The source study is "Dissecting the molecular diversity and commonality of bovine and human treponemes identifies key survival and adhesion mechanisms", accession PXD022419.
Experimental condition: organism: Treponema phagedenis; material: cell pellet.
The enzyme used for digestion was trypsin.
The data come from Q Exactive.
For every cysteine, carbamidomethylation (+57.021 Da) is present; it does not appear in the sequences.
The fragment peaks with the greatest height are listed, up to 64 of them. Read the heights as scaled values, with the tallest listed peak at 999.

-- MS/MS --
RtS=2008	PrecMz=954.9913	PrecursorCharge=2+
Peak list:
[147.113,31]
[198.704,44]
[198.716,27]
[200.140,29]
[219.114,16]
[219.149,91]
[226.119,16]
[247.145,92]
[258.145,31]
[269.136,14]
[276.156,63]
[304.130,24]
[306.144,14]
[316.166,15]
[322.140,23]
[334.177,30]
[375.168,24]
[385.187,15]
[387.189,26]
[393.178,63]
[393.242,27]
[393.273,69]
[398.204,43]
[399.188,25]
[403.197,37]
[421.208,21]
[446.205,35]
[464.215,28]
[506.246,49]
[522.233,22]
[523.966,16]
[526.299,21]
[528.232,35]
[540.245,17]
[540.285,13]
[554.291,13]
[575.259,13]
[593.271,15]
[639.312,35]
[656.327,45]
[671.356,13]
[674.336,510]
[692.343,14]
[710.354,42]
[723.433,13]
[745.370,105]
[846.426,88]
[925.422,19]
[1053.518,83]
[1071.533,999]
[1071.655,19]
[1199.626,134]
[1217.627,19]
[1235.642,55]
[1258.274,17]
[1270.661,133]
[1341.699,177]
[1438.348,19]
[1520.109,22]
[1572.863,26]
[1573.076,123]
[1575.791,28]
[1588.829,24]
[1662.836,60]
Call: FVSSFAAKPQTAPATEEK
ID confidence: 99%
Precursor mass error: +2.7 ppm; Intensity explained: 83%; Bonds covered: 13 of 17; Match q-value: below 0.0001
Identified fragments:
147.113,y1
200.140,int. AK
219.114,int. FA
219.149,a2
226.119,int. PQ
247.145,b2
258.145,y2-H2O
276.156,y2
304.130,int. SSF-H2O
306.144,int. SFA
316.166,b3-H2O
322.140,int. SSF
334.177,b3
387.189,y3-H2O
393.178,int. SSFA
398.204,int. PQTA
399.188,int. PATE
403.197,b4-H2O
421.208,b4
506.246,y4
528.232,int. PATEE
639.312,b6
656.327,y6-H2O
671.356,y13^2
674.336,y6
692.343,b7-H2O
710.354,b7
745.370,y7
846.426,y8
1053.518,y10-H2O
1071.533,y10
1199.626,y11
1217.627,b12-H2O
1235.642,b12
1270.661,y12
1341.699,y13
1575.791,y15
1662.836,y16